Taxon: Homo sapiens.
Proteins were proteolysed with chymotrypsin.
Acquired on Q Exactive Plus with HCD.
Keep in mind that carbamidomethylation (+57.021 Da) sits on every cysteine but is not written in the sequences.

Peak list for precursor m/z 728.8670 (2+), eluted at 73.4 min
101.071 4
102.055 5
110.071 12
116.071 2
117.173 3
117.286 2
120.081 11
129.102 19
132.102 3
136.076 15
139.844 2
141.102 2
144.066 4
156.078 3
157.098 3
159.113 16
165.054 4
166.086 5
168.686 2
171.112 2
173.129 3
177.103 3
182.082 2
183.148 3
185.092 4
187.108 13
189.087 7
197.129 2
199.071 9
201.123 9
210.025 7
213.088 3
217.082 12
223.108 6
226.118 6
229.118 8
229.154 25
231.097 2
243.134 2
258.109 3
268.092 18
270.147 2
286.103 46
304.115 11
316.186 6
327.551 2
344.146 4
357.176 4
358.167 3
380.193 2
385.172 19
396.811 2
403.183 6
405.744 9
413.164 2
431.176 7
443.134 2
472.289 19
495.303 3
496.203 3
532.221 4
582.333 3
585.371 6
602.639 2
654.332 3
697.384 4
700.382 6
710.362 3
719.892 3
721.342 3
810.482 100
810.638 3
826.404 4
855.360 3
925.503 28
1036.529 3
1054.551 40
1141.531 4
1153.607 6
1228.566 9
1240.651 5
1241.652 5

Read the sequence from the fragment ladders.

With m/z 728.8670 and charge 2+, the precursor has a neutral mass of 1455.719 Da.

Stepping through the y ions from the C-terminus, beginning from water plus a proton (19.018):
y1 132.102: +113.084 = L/I
y2 229.154: +97.052 = P
y3 316.186: +87.032 = S
y4 472.289: +156.103 = R
y5 585.371: +113.082 = L/I
y7 810.482: +225.111 = tentatively P + Q, order unknown
y8 925.503: +115.021 = D
y9 1054.551: +129.048 = E
y10 1153.607: +99.056 = V
y11 1240.651: +87.044 = S
Gap between the last y ion and the whole peptide (MH+): 216.08 = tentatively D + T, or E + S, order unknown

We read the b series from the N-terminus, starting from a proton (1.007):
b2 217.082: +216.075 = tentatively D + T, or E + S, order unknown
b3 304.115: +87.033 = S
b4 403.183: +99.068 = V
b5 532.221: +129.038 = E
b? 1141.531: +609.310 = an unassigned stretch
b? 1228.566: +87.035 = S
Delta mass, final b ion to full peptide (MH+ minus water): 210.15 = tentatively L/I + P, order unknown

Together the steps give (216.075 Da)SVED(225.111 Da)LRSPL, with each open stretch written as its mass. L is written for L/I.

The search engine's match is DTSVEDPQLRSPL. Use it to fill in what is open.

216.075 Da is DT, whose residues add up to 216.075.
225.111 Da is PQ, whose residues add up to 225.111.
Total: 1455.721 Da calculated, 1455.719 Da from the precursor.

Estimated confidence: 99%
Peaks accounted for:
immonium Q: 101.07
immonium E: 102.06
y(1): 132.10
int SP-CO: 157.10
int SV-CO: 159.11
int SP: 185.09
int SV: 187.11
a(2): 189.09
b(2)-H2O: 199.07
int VE-CO: 201.12
int DP: 213.09
b(2): 217.08
int PQ: 226.12
int VE: 229.12
y(2): 229.15
b(3)-H2O: 286.10
b(3): 304.12
y(3): 316.19
int VED: 344.15
b(4)-H2O: 385.17
b(4): 403.18
y(7)++: 405.74
int SVED: 431.18
y(4): 472.29
int PQLR: 495.30
b(5): 532.22
int PQLRS: 582.33
y(5): 585.37
y(7): 810.48
y(8): 925.50
y(9)-H2O: 1036.53
y(9): 1054.55
b(10): 1141.53
y(10): 1153.61
b(11): 1228.57
y(11): 1240.65
y(11) isotope: 1241.65